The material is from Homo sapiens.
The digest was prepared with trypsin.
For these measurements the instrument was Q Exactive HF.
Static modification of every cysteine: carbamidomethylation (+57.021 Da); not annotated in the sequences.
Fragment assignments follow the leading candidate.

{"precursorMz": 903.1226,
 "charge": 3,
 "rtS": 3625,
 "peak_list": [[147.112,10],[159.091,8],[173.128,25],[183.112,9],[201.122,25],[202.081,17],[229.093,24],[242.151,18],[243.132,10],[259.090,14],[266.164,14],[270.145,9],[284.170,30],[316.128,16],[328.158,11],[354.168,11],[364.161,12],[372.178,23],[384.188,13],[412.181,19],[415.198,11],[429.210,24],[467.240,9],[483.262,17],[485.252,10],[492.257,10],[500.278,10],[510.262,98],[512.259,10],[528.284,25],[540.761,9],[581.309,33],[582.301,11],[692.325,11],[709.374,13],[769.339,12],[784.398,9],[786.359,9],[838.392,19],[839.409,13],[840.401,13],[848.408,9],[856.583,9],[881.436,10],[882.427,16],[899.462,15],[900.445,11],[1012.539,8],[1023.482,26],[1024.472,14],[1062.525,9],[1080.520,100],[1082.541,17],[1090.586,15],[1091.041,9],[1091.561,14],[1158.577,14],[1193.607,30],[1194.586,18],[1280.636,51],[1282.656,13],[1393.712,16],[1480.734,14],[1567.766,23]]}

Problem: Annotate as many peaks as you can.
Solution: y(1) at 147.11, y(2) at 284.17, y(4) at 510.26, y(5) at 581.31, y(6) at 709.37, y(7) at 838.39, y(9) at 1023.48, y(10) at 1080.52, y(10)^2 at 540.76, y(11) at 1193.61, y(12) at 1280.64, y(13) at 1393.71, y(14) at 1480.73, y(15) at 1567.77, y(15)^2 at 784.40, y(16)^2 at 848.41, b(2) at 201.12, b(4) at 429.21, b(5) at 528.28, b(7) at 786.36, b(8) at 899.46, b(9) at 1012.54, y(2)-H2O at 266.16, y(4)-H2O at 492.26, y(6)-NH3 at 692.33, y(16)-H2O^2 at 839.41, b(2)-H2O at 183.11, b(4)-NH3 at 412.18, b(7)-NH3 at 769.34, b(8)-H2O at 881.44, b(8)-NH3 at 882.43, a(2) at 173.13, int. SN at 202.08, int. NN at 229.09, int. LQ at 242.15, int. SNN at 316.13, int. EEL-H2O at 354.17, int. PEH at 364.16, int. EEL at 372.18

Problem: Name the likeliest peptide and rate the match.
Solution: LSNNVEELLQSSLSLGGQEQAPEHK
Confidence: 0.99
Alternatives: nothing close